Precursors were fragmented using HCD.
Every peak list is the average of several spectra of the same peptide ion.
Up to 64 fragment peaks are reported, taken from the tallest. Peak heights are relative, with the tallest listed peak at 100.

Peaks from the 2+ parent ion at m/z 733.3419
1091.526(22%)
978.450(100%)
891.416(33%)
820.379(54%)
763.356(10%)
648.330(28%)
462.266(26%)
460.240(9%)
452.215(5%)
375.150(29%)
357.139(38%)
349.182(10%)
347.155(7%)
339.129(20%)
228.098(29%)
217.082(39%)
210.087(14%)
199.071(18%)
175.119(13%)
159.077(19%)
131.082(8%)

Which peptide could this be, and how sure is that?
1. GTSEISAGN(+0.98)ADLSSR, 99%

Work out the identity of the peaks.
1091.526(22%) y11
978.450(100%) y10
891.416(33%) y9
820.379(54%) y8
763.356(10%) y7
648.330(28%) y6
462.266(26%) y4
460.240(9%) ?
452.215(5%) ?
375.150(29%) b4
357.139(38%) b4-H2O
349.182(10%) y3
347.155(7%) a4
339.129(20%) ?
228.098(29%) b3-H2O
217.082(39%) internal SE
210.087(14%) ?
199.071(18%) internal SE-H2O
175.119(13%) y1
159.077(19%) b2
131.082(8%) a2

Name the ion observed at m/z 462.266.
The peak at m/z 462.266 is assigned to y4, which represents the last 4 residues (LSSR), charge 1+.

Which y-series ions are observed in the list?
y1, y3, y4, y6, y7, y8, y9, y10 and y11.

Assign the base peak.
What appears at m/z 978.450 is y10, namely the last 10 residues (SAGNADLSSR), charge 1+.